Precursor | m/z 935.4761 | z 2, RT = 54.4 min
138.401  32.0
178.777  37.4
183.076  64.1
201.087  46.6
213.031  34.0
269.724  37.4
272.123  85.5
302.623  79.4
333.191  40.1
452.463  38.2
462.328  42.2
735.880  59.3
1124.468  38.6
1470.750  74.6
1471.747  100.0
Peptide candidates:
  [Acetyl]-SAAQPNEAEKNIEIWK (prob. 90%)
Mods: acetylation on the N-terminus
Formula: C82H128N22O28
Monoisotopic mass: 1868.9268 Da
Mass error: +5.8 ppm
Bond coverage: 4 of 15
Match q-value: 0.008
Precursor neutral mass: 1868.938 Da
Order not fixed by the main ion series: S1-A2, P5-I14, W15-K16
Identified fragments: 183.076: b2-H2O; 201.087: b2; 272.123: b3; 333.191: y2; 735.880: y12²⁺; 1470.750: y12; 1471.747: y12 isotope

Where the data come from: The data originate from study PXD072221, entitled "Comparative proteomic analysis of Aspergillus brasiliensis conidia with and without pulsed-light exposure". Sample origin: Aspergillus brasiliensis CBS 101740. Recorded for this sample: strain: CBS 101740; material: conidia; treatment: untreated control; dose: 0 J/cm2. Peptides were produced with trypsin as the protease. The instrument in this experiment was Q Exactive HF.